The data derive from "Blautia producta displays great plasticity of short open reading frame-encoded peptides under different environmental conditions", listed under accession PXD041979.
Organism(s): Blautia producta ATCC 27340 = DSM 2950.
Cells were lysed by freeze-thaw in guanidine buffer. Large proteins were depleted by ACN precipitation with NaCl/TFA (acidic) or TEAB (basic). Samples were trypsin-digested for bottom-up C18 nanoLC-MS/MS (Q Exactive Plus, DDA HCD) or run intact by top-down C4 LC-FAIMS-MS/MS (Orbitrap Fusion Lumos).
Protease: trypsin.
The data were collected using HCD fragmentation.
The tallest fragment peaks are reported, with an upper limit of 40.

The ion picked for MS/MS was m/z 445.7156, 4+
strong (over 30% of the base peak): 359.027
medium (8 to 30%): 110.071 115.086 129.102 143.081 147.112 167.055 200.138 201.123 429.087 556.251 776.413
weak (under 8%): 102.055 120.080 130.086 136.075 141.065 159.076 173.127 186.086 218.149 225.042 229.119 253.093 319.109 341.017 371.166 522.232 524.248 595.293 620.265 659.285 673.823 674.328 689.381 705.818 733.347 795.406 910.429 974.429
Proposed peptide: AANLDAIHDTVHEM(+15.99)AR
Match confidence: 0.90
Next best: none found
Mods: oxidation on M14 | Formula: C73H118N24O26S | Monoisotopic mass: 1778.8370 Da | Error: -2.1 ppm | Bonds covered: 6 of 15 | Protein's organism: Blautia producta | Measured neutral mass: 1778.833 Da
Peak assignments: 115.086 a2 | 110.071 imm H | 556.251 y9^2 | 143.081 b2 | 705.818 y12^2 | 524.248 y9-64^2 | 102.055 imm E | 595.293 y5-64 | 974.429 y8 | 910.429 y8-64 | 674.328 y12-64^2 13C | 673.823 y12-64^2 | 659.285 y5 | 522.232 y4 | 371.166 y9^3 | 795.406 y7-64